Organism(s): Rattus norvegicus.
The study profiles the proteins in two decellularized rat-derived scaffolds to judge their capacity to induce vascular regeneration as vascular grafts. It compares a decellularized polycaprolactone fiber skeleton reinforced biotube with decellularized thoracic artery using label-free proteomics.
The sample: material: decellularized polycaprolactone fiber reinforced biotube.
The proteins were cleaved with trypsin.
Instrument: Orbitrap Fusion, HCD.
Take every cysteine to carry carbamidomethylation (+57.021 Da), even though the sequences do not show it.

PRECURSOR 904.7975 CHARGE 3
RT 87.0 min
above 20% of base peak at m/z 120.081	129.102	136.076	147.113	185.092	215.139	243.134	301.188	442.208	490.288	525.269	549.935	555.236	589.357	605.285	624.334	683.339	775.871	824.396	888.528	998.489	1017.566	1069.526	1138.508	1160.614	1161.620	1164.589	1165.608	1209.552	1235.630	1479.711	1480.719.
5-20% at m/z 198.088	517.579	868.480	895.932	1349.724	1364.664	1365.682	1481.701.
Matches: {"LEIGQDLVQVSVAQYADTVKPEFY": "probable"}
Modifications: none
Chemical formula: C124H190N28O40
Calculated monoisotopic mass: 2711.3694 Da
Error: +0.5 ppm
Intensity explained: 25%
Observed mass: 2711.371 Da
Order not shown by the fragments: L1-E2, I3-V8, Q9-Y15, D17-V19, P21-Y24
Assignments: 555.236 -> y4, 683.339 -> y5 +K, 998.489 -> y8 +DTV, 1069.526 -> y9 +A, 1235.630 -> y22(2+), 243.134 -> b2 +LE, 868.480 -> b8, 1165.608 -> b11-NH3, 215.139 -> a2, 120.081 -> imm(F), 136.076 -> imm(Y)